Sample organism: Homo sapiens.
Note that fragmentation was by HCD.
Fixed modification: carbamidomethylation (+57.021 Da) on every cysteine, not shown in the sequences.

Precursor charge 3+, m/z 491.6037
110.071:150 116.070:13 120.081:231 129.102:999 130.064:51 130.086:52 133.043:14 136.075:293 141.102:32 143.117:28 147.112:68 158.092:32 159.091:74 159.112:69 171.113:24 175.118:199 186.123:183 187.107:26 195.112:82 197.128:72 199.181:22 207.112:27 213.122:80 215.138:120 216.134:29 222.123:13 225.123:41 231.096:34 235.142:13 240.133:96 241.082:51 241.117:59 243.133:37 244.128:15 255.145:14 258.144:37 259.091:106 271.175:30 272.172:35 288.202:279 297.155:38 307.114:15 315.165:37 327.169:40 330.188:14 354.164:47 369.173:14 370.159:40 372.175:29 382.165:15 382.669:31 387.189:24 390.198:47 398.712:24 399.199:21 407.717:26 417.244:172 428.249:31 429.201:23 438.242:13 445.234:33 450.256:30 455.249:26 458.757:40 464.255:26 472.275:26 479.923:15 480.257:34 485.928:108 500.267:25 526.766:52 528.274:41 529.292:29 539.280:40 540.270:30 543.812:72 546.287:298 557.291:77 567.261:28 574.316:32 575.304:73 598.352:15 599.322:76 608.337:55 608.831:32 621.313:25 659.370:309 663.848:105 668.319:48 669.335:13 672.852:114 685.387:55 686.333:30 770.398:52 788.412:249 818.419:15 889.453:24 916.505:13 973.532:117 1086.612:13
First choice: KEEIGKELEELR 0.99
Modified residues: none
Formula: C63H109N17O23
Theoretical neutral mass: 1471.7882 Da
Precursor error: +0.7 ppm
Share of listed intensity explained: 53%
Cleavages seen: 11 of 11
Source protein: Apolipoprotein A-IV (APOA4, P06727)
Position in protein: 99-110
Organism: Homo sapiens
Precursor neutral mass: 1471.789 Da
Order not shown by the fragments: none
Matched peaks:
143.117,internal IG-CO
158.092,y1-NH3
171.113,internal IG
175.118,y1
186.123,internal GK
215.138,internal EI-CO
225.123,internal EI-H2O
231.096,internal EE-CO
240.133,b2-H2O
241.082,internal EE-H2O
241.117,b2-NH3
243.133,internal EI
258.144,b2
259.091,internal EE
271.175,y2-NH3
288.202,y2
297.155,internal GKE-H2O
315.165,internal GKE
330.188,y5++
354.164,internal EEI-H2O
369.173,b3-H2O
370.159,b3-NH3
372.175,internal EEI
387.189,b3
398.712,b7-H2O++
407.717,b7++
417.244,y3
428.249,internal EIGK
458.757,y7++
464.255,b8++
472.275,a4
485.928,precursor-NH3+++
500.267,b4
528.274,y4-H2O
539.280,b5-H2O
540.270,b5-NH3
543.812,y9++
546.287,y4
557.291,b5
599.322,y10-H2O++
659.370,y5
663.848,y11-H2O++
672.852,y11++
685.387,b6
770.398,y6-H2O
788.412,y6
916.505,y7
973.532,y8
1086.612,y9